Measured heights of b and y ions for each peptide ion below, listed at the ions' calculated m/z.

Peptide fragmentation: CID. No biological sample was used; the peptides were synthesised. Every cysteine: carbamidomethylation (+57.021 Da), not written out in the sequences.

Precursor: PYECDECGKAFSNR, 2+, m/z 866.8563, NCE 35
m/z: 261.12 relInt: 64 ann: b2
m/z: 289.16 relInt: 44 ann: y2
m/z: 376.19 relInt: 282 ann: y3
m/z: 390.17 relInt: 197 ann: b3
m/z: 390.21 relInt: 197 ann: y7^2
m/z: 470.23 relInt: 21 ann: y8^2
m/z: 523.26 relInt: 563 ann: y4
m/z: 534.75 relInt: 48 ann: y9^2
m/z: 550.20 relInt: 110 ann: b4
m/z: 570.21 relInt: 8 ann: b9^2
m/z: 592.26 relInt: 33 ann: y10^2
m/z: 594.30 relInt: 999 ann: y5
m/z: 665.22 relInt: 557 ann: b5
m/z: 672.28 relInt: 213 ann: y11^2
m/z: 679.26 relInt: 10 ann: b11^2
m/z: 722.39 relInt: 153 ann: y6
m/z: 722.78 relInt: 153 ann: b12^2
m/z: 736.80 relInt: 759 ann: y12^2
m/z: 779.42 relInt: 502 ann: y7
m/z: 779.80 relInt: 502 ann: b13^2
m/z: 794.27 relInt: 140 ann: b6
m/z: 818.33 relInt: 642 ann: y13^2
m/z: 939.45 relInt: 612 ann: y8
m/z: 954.30 relInt: 91 ann: b7
m/z: 1011.32 relInt: 45 ann: b8
m/z: 1068.49 relInt: 810 ann: y9
m/z: 1139.41 relInt: 396 ann: b9
m/z: 1183.52 relInt: 321 ann: y10
m/z: 1210.45 relInt: 223 ann: b10
m/z: 1343.55 relInt: 385 ann: y11
m/z: 1357.52 relInt: 224 ann: b11
m/z: 1444.55 relInt: 38 ann: b12
m/z: 1472.59 relInt: 159 ann: y12
m/z: 1558.59 relInt: 63 ann: b13
m/z: 1635.65 relInt: 21 ann: y13

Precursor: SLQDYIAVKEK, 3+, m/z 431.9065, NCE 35
m/z: 138.58 relInt: 1 ann: y2^2
m/z: 147.11 relInt: 2 ann: y1
m/z: 201.12 relInt: 85 ann: b2
m/z: 252.16 relInt: 2 ann: y4^2
m/z: 276.16 relInt: 3 ann: y2
m/z: 287.68 relInt: 9 ann: y5^2
m/z: 329.18 relInt: 7 ann: b3
m/z: 344.22 relInt: 4 ann: y6^2
m/z: 404.25 relInt: 7 ann: y3
m/z: 425.76 relInt: 5 ann: y7^2
m/z: 444.21 relInt: 4 ann: b4
m/z: 483.27 relInt: 135 ann: y8^2
m/z: 503.32 relInt: 8 ann: y4
m/z: 509.78 relInt: 1 ann: b9^2
m/z: 547.30 relInt: 999 ann: y9^2
m/z: 574.30 relInt: 27 ann: b10^2
m/z: 574.36 relInt: 27 ann: y5
m/z: 603.84 relInt: 15 ann: y10^2
m/z: 607.27 relInt: 6 ann: b5
m/z: 687.44 relInt: 4 ann: y6
m/z: 720.36 relInt: 3 ann: b6
m/z: 791.39 relInt: 1 ann: b7
m/z: 850.50 relInt: 4 ann: y7
m/z: 890.46 relInt: 1 ann: b8
m/z: 965.53 relInt: 1 ann: y8
m/z: 1018.56 relInt: 1 ann: b9

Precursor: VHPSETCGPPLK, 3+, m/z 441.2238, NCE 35
m/z: 147.11 relInt: 50 ann: y1
m/z: 179.13 relInt: 3 ann: y3^2
m/z: 211.11 relInt: 1 ann: b4^2
m/z: 227.65 relInt: 54 ann: y4^2
m/z: 237.13 relInt: 174 ann: b2
m/z: 256.17 relInt: 138 ann: y5^2
m/z: 260.20 relInt: 19 ann: y2
m/z: 275.63 relInt: 42 ann: b5^2
m/z: 326.16 relInt: 461 ann: b6^2
m/z: 336.18 relInt: 405 ann: y6^2
m/z: 357.25 relInt: 59 ann: y3
m/z: 386.70 relInt: 299 ann: y7^2
m/z: 406.17 relInt: 808 ann: b7^2
m/z: 421.22 relInt: 19 ann: b4
m/z: 451.23 relInt: 1 ann: y8^2
m/z: 454.30 relInt: 301 ann: y4
m/z: 483.21 relInt: 19 ann: b9^2
m/z: 494.74 relInt: 15 ann: y9^2
m/z: 511.32 relInt: 999 ann: y5
m/z: 543.27 relInt: 69 ann: y10^2
m/z: 550.26 relInt: 185 ann: b5
m/z: 588.28 relInt: 382 ann: b11^2
m/z: 611.80 relInt: 17 ann: y11^2
m/z: 651.31 relInt: 143 ann: b6
m/z: 671.35 relInt: 313 ann: y6
m/z: 772.40 relInt: 40 ann: y7
m/z: 811.34 relInt: 42 ann: b7
m/z: 868.36 relInt: 18 ann: b8

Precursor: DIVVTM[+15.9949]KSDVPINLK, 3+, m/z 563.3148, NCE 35
m/z: 229.12 relInt: 115 ann: b2
m/z: 244.17 relInt: 2 ann: y4^2
m/z: 260.20 relInt: 9 ann: y2
m/z: 292.69 relInt: 152 ann: y5^2
m/z: 328.19 relInt: 122 ann: b3
m/z: 342.23 relInt: 41 ann: y6^2
m/z: 374.24 relInt: 11 ann: y3
m/z: 399.74 relInt: 4 ann: y7^2
m/z: 402.22 relInt: 7 ann: b7^2
m/z: 427.26 relInt: 46 ann: b4
m/z: 443.26 relInt: 8 ann: y8^2
m/z: 445.74 relInt: 47 ann: b8^2
m/z: 487.32 relInt: 78 ann: y4
m/z: 503.25 relInt: 168 ann: b9^2
m/z: 507.30 relInt: 22 ann: y9^2
m/z: 528.30 relInt: 26 ann: b5
m/z: 552.78 relInt: 422 ann: b10^2
m/z: 580.82 relInt: 25 ann: y10^2
m/z: 584.38 relInt: 464 ann: y5
m/z: 601.31 relInt: 16 ann: b11^2
m/z: 631.34 relInt: 186 ann: y11^2
m/z: 675.34 relInt: 10 ann: b6
m/z: 680.88 relInt: 999 ann: y12^2
m/z: 683.45 relInt: 75 ann: y6
m/z: 714.87 relInt: 7 ann: b13^2
m/z: 730.41 relInt: 913 ann: y13^2
m/z: 771.42 relInt: 17 ann: b14^2
m/z: 786.96 relInt: 2 ann: y14^2
m/z: 798.47 relInt: 42 ann: y7
m/z: 803.43 relInt: 7 ann: b7
m/z: 885.50 relInt: 5 ann: y8
m/z: 890.47 relInt: 9 ann: b8
m/z: 1005.49 relInt: 99 ann: b9
m/z: 1013.60 relInt: 2 ann: y9
m/z: 1104.56 relInt: 53 ann: b10

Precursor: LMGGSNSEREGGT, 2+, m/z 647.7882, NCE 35
m/z: 234.11 relInt: 3 ann: y3
m/z: 245.13 relInt: 113 ann: b2
m/z: 302.15 relInt: 34 ann: b3
m/z: 359.17 relInt: 20 ann: b4
m/z: 363.15 relInt: 27 ann: y4
m/z: 368.17 relInt: 5 ann: y7^2
m/z: 425.19 relInt: 5 ann: y8^2
m/z: 446.21 relInt: 23 ann: b5
m/z: 466.72 relInt: 22 ann: b9^2
m/z: 468.70 relInt: 25 ann: y9^2
m/z: 497.22 relInt: 18 ann: y10^2
m/z: 519.25 relInt: 220 ann: y5
m/z: 525.73 relInt: 256 ann: y11^2
m/z: 531.24 relInt: 45 ann: b10^2
m/z: 559.75 relInt: 71 ann: b11^2
m/z: 560.25 relInt: 129 ann: b6
m/z: 588.26 relInt: 217 ann: b12^2
m/z: 591.25 relInt: 291 ann: y12^2
m/z: 648.29 relInt: 1 ann: y6
m/z: 735.33 relInt: 235 ann: y7
m/z: 776.32 relInt: 34 ann: b8
m/z: 849.37 relInt: 176 ann: y8
m/z: 932.43 relInt: 124 ann: b9
m/z: 936.40 relInt: 113 ann: y9
m/z: 993.42 relInt: 103 ann: y10
m/z: 1050.44 relInt: 999 ann: y11
m/z: 1061.47 relInt: 75 ann: b10
m/z: 1118.49 relInt: 28 ann: b11
m/z: 1175.51 relInt: 15 ann: b12
m/z: 1181.49 relInt: 28 ann: y12

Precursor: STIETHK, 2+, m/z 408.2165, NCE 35
m/z: 147.11 relInt: 76 ann: y1
m/z: 189.09 relInt: 267 ann: b2
m/z: 284.17 relInt: 247 ann: y2
m/z: 302.17 relInt: 28 ann: b3
m/z: 314.18 relInt: 392 ann: y5^2
m/z: 335.16 relInt: 26 ann: b6^2
m/z: 364.70 relInt: 233 ann: y6^2
m/z: 385.22 relInt: 231 ann: y3
m/z: 431.21 relInt: 31 ann: b4
m/z: 514.26 relInt: 501 ann: y4
m/z: 532.26 relInt: 17 ann: b5
m/z: 627.35 relInt: 999 ann: y5
m/z: 669.32 relInt: 103 ann: b6
m/z: 728.39 relInt: 35 ann: y6

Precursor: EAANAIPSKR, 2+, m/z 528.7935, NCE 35
m/z: 175.12 relInt: 31 ann: y1
m/z: 201.09 relInt: 19 ann: b2
m/z: 272.12 relInt: 16 ann: b3
m/z: 300.70 relInt: 7 ann: y5^2
m/z: 303.21 relInt: 7 ann: y2
m/z: 336.21 relInt: 6 ann: y6^2
m/z: 386.17 relInt: 31 ann: b4
m/z: 390.25 relInt: 22 ann: y3
m/z: 393.24 relInt: 59 ann: y7^2
m/z: 428.75 relInt: 162 ann: y8^2
m/z: 457.20 relInt: 73 ann: b5
m/z: 464.27 relInt: 92 ann: y9^2
m/z: 487.30 relInt: 999 ann: y4
m/z: 570.29 relInt: 57 ann: b6
m/z: 600.38 relInt: 262 ann: y5
m/z: 667.34 relInt: 1 ann: b7
m/z: 671.42 relInt: 141 ann: y6
m/z: 754.37 relInt: 1 ann: b8
m/z: 785.46 relInt: 81 ann: y7
m/z: 856.50 relInt: 37 ann: y8
m/z: 882.47 relInt: 4 ann: b9
m/z: 927.54 relInt: 1 ann: y9

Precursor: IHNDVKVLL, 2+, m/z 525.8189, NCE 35
m/z: 240.61 relInt: 1 ann: b4^2
m/z: 245.19 relInt: 116 ann: y2
m/z: 251.15 relInt: 406 ann: b2
m/z: 286.21 relInt: 3 ann: y5^2
m/z: 290.15 relInt: 2 ann: b5^2
m/z: 343.73 relInt: 4 ann: y6^2
m/z: 344.25 relInt: 19 ann: y3
m/z: 354.20 relInt: 24 ann: b6^2
m/z: 365.19 relInt: 54 ann: b3
m/z: 400.75 relInt: 4 ann: y7^2
m/z: 403.73 relInt: 187 ann: b7^2
m/z: 460.27 relInt: 855 ann: b8^2
m/z: 469.28 relInt: 999 ann: y8^2
m/z: 472.35 relInt: 61 ann: y4
m/z: 480.22 relInt: 125 ann: b4
m/z: 571.42 relInt: 118 ann: y5
m/z: 579.29 relInt: 209 ann: b5
m/z: 686.44 relInt: 68 ann: y6
m/z: 707.38 relInt: 110 ann: b6
m/z: 800.49 relInt: 563 ann: y7
m/z: 806.45 relInt: 161 ann: b7
m/z: 919.54 relInt: 121 ann: b8
m/z: 937.55 relInt: 14 ann: y8

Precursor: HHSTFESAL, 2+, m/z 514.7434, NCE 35
m/z: 203.14 relInt: 59 ann: y2
m/z: 232.11 relInt: 2 ann: b4^2
m/z: 275.13 relInt: 33 ann: b2
m/z: 290.17 relInt: 57 ann: y3
m/z: 305.64 relInt: 5 ann: b5^2
m/z: 362.16 relInt: 8 ann: b3
m/z: 370.16 relInt: 74 ann: b6^2
m/z: 413.68 relInt: 299 ann: b7^2
m/z: 419.21 relInt: 48 ann: y4
m/z: 446.21 relInt: 3 ann: y8^2
m/z: 449.20 relInt: 999 ann: b8^2
m/z: 463.20 relInt: 23 ann: b4
m/z: 566.28 relInt: 23 ann: y5
m/z: 610.27 relInt: 60 ann: b5
m/z: 667.33 relInt: 6 ann: y6
m/z: 739.32 relInt: 203 ann: b6
m/z: 754.36 relInt: 21 ann: y7
m/z: 826.35 relInt: 119 ann: b7
m/z: 891.42 relInt: 1 ann: y8
m/z: 897.38 relInt: 204 ann: b8

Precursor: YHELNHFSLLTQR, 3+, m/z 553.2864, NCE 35
m/z: 175.12 relInt: 16 ann: y1
m/z: 202.62 relInt: 1 ann: y3^2
m/z: 259.16 relInt: 2 ann: y4^2
m/z: 272.13 relInt: 1 ann: b4^2
m/z: 301.13 relInt: 405 ann: b2
m/z: 303.18 relInt: 32 ann: y2
m/z: 315.70 relInt: 3 ann: y5^2
m/z: 329.15 relInt: 1 ann: b5^2
m/z: 359.22 relInt: 2 ann: y6^2
m/z: 397.68 relInt: 417 ann: b6^2
m/z: 404.23 relInt: 191 ann: y3
m/z: 430.17 relInt: 92 ann: b3
m/z: 432.75 relInt: 66 ann: y7^2
m/z: 471.22 relInt: 283 ann: b7^2
m/z: 501.28 relInt: 100 ann: y8^2
m/z: 514.73 relInt: 250 ann: b8^2
m/z: 517.31 relInt: 270 ann: y4
m/z: 558.30 relInt: 13 ann: y9^2
m/z: 571.27 relInt: 115 ann: b9^2
m/z: 614.84 relInt: 167 ann: y10^2
m/z: 627.82 relInt: 136 ann: b10^2
m/z: 630.39 relInt: 249 ann: y5
m/z: 657.30 relInt: 77 ann: b5
m/z: 678.34 relInt: 27 ann: b11^2
m/z: 679.36 relInt: 999 ann: y11^2
m/z: 717.43 relInt: 892 ann: y6
m/z: 742.37 relInt: 20 ann: b12^2
m/z: 747.89 relInt: 75 ann: y12^2
m/z: 794.36 relInt: 209 ann: b6
m/z: 864.49 relInt: 203 ann: y7
m/z: 941.43 relInt: 3 ann: b7
m/z: 1001.55 relInt: 8 ann: y8
m/z: 1028.46 relInt: 4 ann: b8
m/z: 1115.60 relInt: 4 ann: y9
m/z: 1141.54 relInt: 2 ann: b9
m/z: 1228.68 relInt: 2 ann: y10
m/z: 1254.63 relInt: 1 ann: b10
m/z: 1355.67 relInt: 1 ann: b11

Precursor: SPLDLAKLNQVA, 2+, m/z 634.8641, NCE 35
m/z: 189.12 relInt: 36 ann: y2
m/z: 298.18 relInt: 43 ann: b3
m/z: 317.18 relInt: 8 ann: y3
m/z: 413.20 relInt: 184 ann: b4
m/z: 419.76 relInt: 14 ann: b8^2
m/z: 431.22 relInt: 74 ann: y4
m/z: 476.78 relInt: 37 ann: b9^2
m/z: 486.28 relInt: 61 ann: y9^2
m/z: 526.29 relInt: 246 ann: b5
m/z: 540.81 relInt: 729 ann: b10^2
m/z: 542.82 relInt: 97 ann: y10^2
m/z: 544.31 relInt: 69 ann: y5
m/z: 590.34 relInt: 999 ann: b11^2
m/z: 591.35 relInt: 153 ann: y11^2
m/z: 597.32 relInt: 544 ann: b6
m/z: 672.40 relInt: 188 ann: y6
m/z: 725.42 relInt: 33 ann: b7
m/z: 743.44 relInt: 345 ann: y7
m/z: 838.50 relInt: 189 ann: b8
m/z: 856.53 relInt: 108 ann: y8
m/z: 952.55 relInt: 102 ann: b9
m/z: 971.55 relInt: 143 ann: y9
m/z: 1080.60 relInt: 221 ann: b10
m/z: 1084.64 relInt: 46 ann: y10
m/z: 1179.67 relInt: 14 ann: b11

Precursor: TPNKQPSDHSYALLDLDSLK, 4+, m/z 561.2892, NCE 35
m/z: 174.12 relInt: 1 ann: y3^2
m/z: 199.11 relInt: 4 ann: b2
m/z: 231.63 relInt: 1 ann: y4^2
m/z: 260.20 relInt: 2 ann: y2
m/z: 285.16 relInt: 2 ann: b5^2
m/z: 288.17 relInt: 13 ann: y5^2
m/z: 313.15 relInt: 1 ann: b3
m/z: 345.69 relInt: 39 ann: y6^2
m/z: 347.23 relInt: 17 ann: y3
m/z: 364.84 relInt: 2 ann: b10^3
m/z: 377.20 relInt: 2 ann: b7^2
m/z: 402.23 relInt: 105 ann: y7^2
m/z: 419.19 relInt: 14 ann: b11^3
m/z: 441.25 relInt: 3 ann: b4
m/z: 442.87 relInt: 50 ann: b12^3
m/z: 458.77 relInt: 26 ann: y8^2
m/z: 458.91 relInt: 26 ann: y12^3
m/z: 462.26 relInt: 93 ann: y4
m/z: 480.57 relInt: 115 ann: b13^3
m/z: 497.26 relInt: 6 ann: y13^3
m/z: 503.24 relInt: 7 ann: b9^2
m/z: 518.26 relInt: 209 ann: b14^3
m/z: 526.27 relInt: 6 ann: y14^3
m/z: 546.76 relInt: 9 ann: b10^2
m/z: 569.30 relInt: 4 ann: b5
m/z: 575.34 relInt: 89 ann: y5
m/z: 594.30 relInt: 30 ann: b16^3
m/z: 601.30 relInt: 2 ann: y16^3
m/z: 619.34 relInt: 1 ann: y11^2
m/z: 628.29 relInt: 9 ann: b11^2
m/z: 632.64 relInt: 12 ann: b17^3
m/z: 661.65 relInt: 10 ann: b18^3
m/z: 663.81 relInt: 193 ann: b12^2
m/z: 666.36 relInt: 3 ann: b6
m/z: 682.02 relInt: 8 ann: y18^3
m/z: 687.87 relInt: 2 ann: y12^2
m/z: 690.37 relInt: 385 ann: y6
m/z: 714.37 relInt: 3 ann: y19^3
m/z: 720.35 relInt: 999 ann: b13^2
m/z: 745.38 relInt: 4 ann: y13^2
m/z: 753.39 relInt: 1 ann: b7
m/z: 776.89 relInt: 117 ann: b14^2
m/z: 803.45 relInt: 109 ann: y7
m/z: 834.40 relInt: 131 ann: b15^2
m/z: 837.42 relInt: 7 ann: y15^2
m/z: 868.42 relInt: 2 ann: b8
m/z: 890.95 relInt: 1 ann: b16^2
m/z: 901.45 relInt: 1 ann: y16^2
m/z: 916.53 relInt: 6 ann: y8
m/z: 948.46 relInt: 1 ann: b17^2
m/z: 965.50 relInt: 1 ann: y17^2
m/z: 987.57 relInt: 3 ann: y9
m/z: 991.98 relInt: 1 ann: b18^2
m/z: 1005.47 relInt: 1 ann: b9
m/z: 1022.52 relInt: 1 ann: y18^2
m/z: 1092.51 relInt: 1 ann: b10
m/z: 1255.57 relInt: 1 ann: b11

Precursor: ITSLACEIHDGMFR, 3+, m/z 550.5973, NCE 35
m/z: 175.12 relInt: 1 ann: y1
m/z: 215.14 relInt: 73 ann: b2
m/z: 227.12 relInt: 2 ann: y3^2
m/z: 302.17 relInt: 3 ann: b3
m/z: 313.14 relInt: 1 ann: y5^2
m/z: 322.19 relInt: 2 ann: y2
m/z: 381.67 relInt: 8 ann: y6^2
m/z: 415.26 relInt: 12 ann: b4
m/z: 438.21 relInt: 21 ann: y7^2
m/z: 453.23 relInt: 3 ann: y3
m/z: 486.29 relInt: 12 ann: b5
m/z: 502.73 relInt: 9 ann: y8^2
m/z: 510.25 relInt: 19 ann: y4
m/z: 513.26 relInt: 29 ann: b9^2
m/z: 582.75 relInt: 70 ann: y9^2
m/z: 599.28 relInt: 3 ann: b11^2
m/z: 618.27 relInt: 182 ann: y10^2
m/z: 625.28 relInt: 3 ann: y5
m/z: 646.32 relInt: 3 ann: b6
m/z: 674.81 relInt: 77 ann: y11^2
m/z: 718.33 relInt: 999 ann: y12^2
m/z: 762.34 relInt: 5 ann: y6
m/z: 768.85 relInt: 172 ann: y13^2
m/z: 775.37 relInt: 15 ann: b7
m/z: 875.42 relInt: 1 ann: y7
m/z: 888.45 relInt: 3 ann: b8
m/z: 1004.46 relInt: 3 ann: y8
m/z: 1164.49 relInt: 1 ann: y9